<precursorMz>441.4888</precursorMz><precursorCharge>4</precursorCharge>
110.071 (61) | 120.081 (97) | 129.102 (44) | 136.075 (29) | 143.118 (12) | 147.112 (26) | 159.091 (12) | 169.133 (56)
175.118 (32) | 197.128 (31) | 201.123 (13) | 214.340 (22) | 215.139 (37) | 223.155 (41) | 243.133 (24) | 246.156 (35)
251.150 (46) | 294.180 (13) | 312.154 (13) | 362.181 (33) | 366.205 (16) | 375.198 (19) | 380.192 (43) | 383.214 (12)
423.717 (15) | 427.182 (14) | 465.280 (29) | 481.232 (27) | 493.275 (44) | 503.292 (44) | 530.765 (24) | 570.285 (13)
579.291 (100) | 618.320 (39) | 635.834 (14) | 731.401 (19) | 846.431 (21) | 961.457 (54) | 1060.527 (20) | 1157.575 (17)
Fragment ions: none made
Putative peptide: no confident match

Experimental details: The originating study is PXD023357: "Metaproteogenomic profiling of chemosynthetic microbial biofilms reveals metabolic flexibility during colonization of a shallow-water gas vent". Recorded for this sample: organism: microbial mat metagenome (Epsilon- and Gammaproteobacteria); material: filamentous microbial biofilm; setting: shallow-water marine gas vent, about 3 m depth; extract: total protein, Laemmli buffer and urea, in-gel trypsin digest; method: label-free nanoLC-MS/MS, C18, Q Exactive HF, data-dependent acquisition. Digestion of the proteins employed trypsin.